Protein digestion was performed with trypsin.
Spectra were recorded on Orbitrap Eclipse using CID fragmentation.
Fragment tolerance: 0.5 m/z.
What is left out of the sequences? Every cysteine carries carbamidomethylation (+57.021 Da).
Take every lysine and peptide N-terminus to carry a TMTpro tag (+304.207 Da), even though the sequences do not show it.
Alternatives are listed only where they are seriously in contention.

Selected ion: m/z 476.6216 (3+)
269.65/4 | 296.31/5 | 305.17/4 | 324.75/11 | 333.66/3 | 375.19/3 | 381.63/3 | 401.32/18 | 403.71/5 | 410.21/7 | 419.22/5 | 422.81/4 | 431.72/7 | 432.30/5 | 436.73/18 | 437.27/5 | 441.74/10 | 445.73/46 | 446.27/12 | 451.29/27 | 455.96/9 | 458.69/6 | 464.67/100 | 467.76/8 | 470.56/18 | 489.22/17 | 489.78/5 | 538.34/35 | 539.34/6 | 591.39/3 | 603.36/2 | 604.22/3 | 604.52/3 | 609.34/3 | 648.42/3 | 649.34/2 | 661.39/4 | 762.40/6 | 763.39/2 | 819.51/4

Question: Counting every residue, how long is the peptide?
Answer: 8 residues in total.

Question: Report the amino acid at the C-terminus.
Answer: Residue: lysine (K).

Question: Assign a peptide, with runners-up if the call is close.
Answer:
* WLGTGASK, probability 0.99

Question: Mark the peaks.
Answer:
  451.29 y1 +K
  538.34 y2 +S
  609.34 y3 +A
  333.66 y4²⁺ +G
  604.52 b2 +WL
  661.39 b3 +G
  762.40 b4 +T
  819.51 b5 +G
  410.21 b5²⁺
  445.73 b6²⁺ +A
  489.22 b7²⁺ +S
  591.39 y3-H2O
  324.75 y4-H2O²⁺
  401.32 b5-H2O²⁺
  436.73 b6-H2O²⁺
  470.56 p-H2O³⁺
  539.34 y2 M+1
  763.39 b4 M+1

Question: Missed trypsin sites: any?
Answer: Count: 0.

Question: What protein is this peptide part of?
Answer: Aminopeptidase (KY5_1803c, A0A291Q4Z8), residues 173 to 180.

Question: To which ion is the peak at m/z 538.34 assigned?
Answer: The ion y2 accounts for m/z 538.34: the last 2 residues (SK), charge 1+.